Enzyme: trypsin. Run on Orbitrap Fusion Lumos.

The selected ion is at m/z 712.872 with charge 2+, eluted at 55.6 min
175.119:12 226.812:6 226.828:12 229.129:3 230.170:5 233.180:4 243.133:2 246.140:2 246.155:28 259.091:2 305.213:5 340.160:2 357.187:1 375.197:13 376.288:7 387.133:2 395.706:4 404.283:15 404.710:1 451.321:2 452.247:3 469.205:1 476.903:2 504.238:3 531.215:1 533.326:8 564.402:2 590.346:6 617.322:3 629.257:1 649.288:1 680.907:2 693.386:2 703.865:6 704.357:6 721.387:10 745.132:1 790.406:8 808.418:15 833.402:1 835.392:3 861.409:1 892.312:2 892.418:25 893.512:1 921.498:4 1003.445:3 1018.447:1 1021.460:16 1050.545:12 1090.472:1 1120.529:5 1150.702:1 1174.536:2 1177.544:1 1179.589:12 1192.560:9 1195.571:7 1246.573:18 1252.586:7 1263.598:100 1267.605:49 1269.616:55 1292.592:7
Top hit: [TMTpro]-VEGMSLEEAR
Assignment confidence: very high
Backbone bonds with an ion: 9 of 9; Observed mass: 1423.729 Da
Annotation:
- y2, 246.155
- y8, 892.418
- y9, 1021.460
- b1, 404.283
- b5, 808.418
- y3, 375.197
- y1, 175.119
- b7, 1050.545
- b8, 1179.589
- b4, 721.387
- b5-18, 790.406
- b2, 533.326
- a1, 376.288
- prec-18^2+, 703.865
- y6, 704.357
- b3, 590.346
- cleaved tag, 305.213
- b6, 921.498
- y2-17, 229.129
- y4, 504.238
- y9-18, 1003.445
- y5, 617.322
- y7, 835.392
- a6, 893.512
- y3-18, 357.187